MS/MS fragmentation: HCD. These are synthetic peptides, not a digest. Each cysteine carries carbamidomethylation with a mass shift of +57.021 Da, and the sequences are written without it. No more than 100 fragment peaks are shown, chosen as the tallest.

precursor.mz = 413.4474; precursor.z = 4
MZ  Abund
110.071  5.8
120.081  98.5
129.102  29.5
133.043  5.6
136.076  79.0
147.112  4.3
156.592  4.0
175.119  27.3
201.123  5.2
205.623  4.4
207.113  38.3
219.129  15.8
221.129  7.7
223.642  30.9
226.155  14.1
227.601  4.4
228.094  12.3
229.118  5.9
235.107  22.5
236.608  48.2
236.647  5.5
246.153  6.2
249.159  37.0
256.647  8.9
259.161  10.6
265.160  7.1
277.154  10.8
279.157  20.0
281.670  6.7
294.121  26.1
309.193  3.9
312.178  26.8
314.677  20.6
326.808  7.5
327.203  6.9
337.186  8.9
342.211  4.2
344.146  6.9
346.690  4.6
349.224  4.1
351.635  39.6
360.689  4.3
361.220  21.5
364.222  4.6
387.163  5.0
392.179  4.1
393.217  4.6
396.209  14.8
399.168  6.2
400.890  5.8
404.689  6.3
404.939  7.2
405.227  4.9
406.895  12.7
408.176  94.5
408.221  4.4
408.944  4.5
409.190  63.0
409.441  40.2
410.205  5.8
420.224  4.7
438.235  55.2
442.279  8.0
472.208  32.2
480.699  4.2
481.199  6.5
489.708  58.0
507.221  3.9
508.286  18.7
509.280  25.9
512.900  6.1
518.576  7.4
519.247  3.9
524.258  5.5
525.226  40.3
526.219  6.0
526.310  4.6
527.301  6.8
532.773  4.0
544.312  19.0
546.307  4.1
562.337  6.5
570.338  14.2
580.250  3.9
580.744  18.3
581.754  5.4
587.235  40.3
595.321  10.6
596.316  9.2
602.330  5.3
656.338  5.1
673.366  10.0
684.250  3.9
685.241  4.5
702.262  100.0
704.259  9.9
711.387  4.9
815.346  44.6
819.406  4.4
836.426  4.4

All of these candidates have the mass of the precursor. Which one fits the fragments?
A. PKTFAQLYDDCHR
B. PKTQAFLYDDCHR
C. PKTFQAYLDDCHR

PKTFQAYLDDCHR, labeled C.

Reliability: near certain
Peak annotations: 702.262 [y5], 120.081 [F immonium], 408.176 [y6^2], 136.076 [Y immonium], 409.190 [precursor-NH3^4], 489.708 [y7^2], 236.608 [y3^2], 815.346 [y6], 587.235 [y4], 525.226 [y8^2], 409.441 [precursor-NH3^4 13C], 351.635 [y5^2], 207.113 [internal-AY-CO], 249.159 [internal-YL-CO], 472.208 [y3], 175.119 [y1], 312.178 [y2], 294.121 [y4^2], 235.107 [internal-AY], 580.744 [y9-NH3^2], 226.155 [b2], 228.094 [y3-NH3^2], 277.154 [internal-YL], 673.366 [b6], 337.186 [b6^2], 326.808 [y7^3], 518.576 [y12^3], 344.146 [internal-LDD], 327.203 [b3], 481.199 [y7-NH3^2], 399.168 [y6-H2O^2], 229.118 [internal-LD], 110.071 [H immonium], 410.205 [b7-NH3^2], 133.043 [C(cam) immonium], 524.258 [b9-NH3^2], 602.330 [b5], 201.123 [internal-LD-CO], 656.338 [b6-NH3], 408.944 [precursor-H2O^4], 685.241 [y5-NH3], 819.406 [b7-NH3], 836.426 [b7], 480.699 [y7-H2O^2], 392.179 [internal-YLD], 532.773 [b9^2], 156.592 [y2^2], 684.250 [y5-H2O], 309.193 [b3-H2O], 580.250 [y9-H2O^2]